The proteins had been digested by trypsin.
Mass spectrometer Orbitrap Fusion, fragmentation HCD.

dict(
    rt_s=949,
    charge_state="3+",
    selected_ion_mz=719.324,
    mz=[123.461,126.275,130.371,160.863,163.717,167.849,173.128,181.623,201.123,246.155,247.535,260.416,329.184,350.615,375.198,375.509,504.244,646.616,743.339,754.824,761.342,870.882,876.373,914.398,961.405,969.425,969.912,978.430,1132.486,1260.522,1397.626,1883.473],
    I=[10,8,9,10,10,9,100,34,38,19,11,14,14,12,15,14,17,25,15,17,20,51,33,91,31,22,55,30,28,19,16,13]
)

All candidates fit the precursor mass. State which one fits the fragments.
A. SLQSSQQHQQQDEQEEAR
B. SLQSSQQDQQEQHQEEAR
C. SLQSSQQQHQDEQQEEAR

A = SLQSSQQHQQQDEQEEAR.

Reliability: 0.99
Peak labels:
| m/z | ion |
|---|---|
| 173.128 | a2 |
| 201.123 | b2 |
| 246.155 | y2 |
| 329.184 | b3 |
| 375.198 | y3 |
| 504.244 | y4 |
| 743.339 | y6-H2O |
| 754.824 | y12-NH3 2+ |
| 761.342 | y6 |
| 870.882 | y14 2+ |
| 876.373 | y7 |
| 914.398 | y15 2+ |
| 969.425 | y16-H2O 2+ |
| 969.912 | y16-NH3 2+ |
| 978.430 | y16 2+ |
| 1132.486 | y9 |
| 1397.626 | y11 |